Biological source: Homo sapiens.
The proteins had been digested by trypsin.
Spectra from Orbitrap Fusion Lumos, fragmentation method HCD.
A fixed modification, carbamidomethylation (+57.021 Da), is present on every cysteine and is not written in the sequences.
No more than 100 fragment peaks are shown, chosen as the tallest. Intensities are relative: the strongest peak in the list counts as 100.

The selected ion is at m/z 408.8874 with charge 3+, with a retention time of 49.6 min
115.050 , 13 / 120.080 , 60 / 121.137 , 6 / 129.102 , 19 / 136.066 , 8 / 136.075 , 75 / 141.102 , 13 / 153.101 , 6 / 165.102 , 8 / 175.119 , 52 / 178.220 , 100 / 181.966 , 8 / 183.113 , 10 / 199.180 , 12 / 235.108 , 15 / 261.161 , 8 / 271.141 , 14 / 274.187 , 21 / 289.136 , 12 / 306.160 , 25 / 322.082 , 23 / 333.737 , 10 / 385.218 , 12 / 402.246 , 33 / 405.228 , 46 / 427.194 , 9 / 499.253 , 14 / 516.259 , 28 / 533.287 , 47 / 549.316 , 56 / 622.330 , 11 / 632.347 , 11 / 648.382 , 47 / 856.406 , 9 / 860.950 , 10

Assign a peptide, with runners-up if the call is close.
1) GGYGK(+114.04)VFQVR: high

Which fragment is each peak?
  136.075 immonium Y
  120.080 immonium F
  549.316 y4
  175.119 y1
  648.382 y5
  402.246 y3
  274.187 y2
  115.050 b2
  289.136 b5²⁺
  385.218 y3-NH3

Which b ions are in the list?
b2 and b5.

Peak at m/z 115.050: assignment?
Identity of m/z 115.050: b2 - the first 2 residues (GG), charge 1+.

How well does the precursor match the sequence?
The calculated m/z comes out at 408.8876, for an error of -0.6 ppm.